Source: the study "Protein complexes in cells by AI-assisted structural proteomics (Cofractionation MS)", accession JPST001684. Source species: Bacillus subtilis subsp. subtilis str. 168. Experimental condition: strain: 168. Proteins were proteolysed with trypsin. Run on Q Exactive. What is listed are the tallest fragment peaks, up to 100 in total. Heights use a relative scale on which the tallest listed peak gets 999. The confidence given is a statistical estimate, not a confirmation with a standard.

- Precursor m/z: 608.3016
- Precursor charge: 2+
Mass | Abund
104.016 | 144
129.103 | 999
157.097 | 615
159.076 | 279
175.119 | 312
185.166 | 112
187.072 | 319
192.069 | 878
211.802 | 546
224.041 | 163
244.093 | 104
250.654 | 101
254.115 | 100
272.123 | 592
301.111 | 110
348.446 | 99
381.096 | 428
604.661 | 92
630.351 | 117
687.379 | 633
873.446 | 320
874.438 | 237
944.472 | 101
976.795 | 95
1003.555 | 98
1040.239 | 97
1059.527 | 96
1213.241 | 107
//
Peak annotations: a2 at 129.103, b2 at 157.097, int DA-CO at 159.076, y1 at 175.119, int DA at 187.072, int DAG at 244.093, b3-H2O at 254.115, b3 at 272.123, y6 at 630.351, y7 at 687.379, y9 at 873.446, y10 at 944.472, y11 at 1059.527
ID: GVDAGEGGGDIIR
Confidence: 99%
Other candidates: n/a
Modifications: none
Elemental formula: C49H82N16O20
Calculated monoisotopic mass: 1214.5891 Da
Mass error: -0.4 ppm
Explained intensity: 58%
Bonds covered: 6 of 12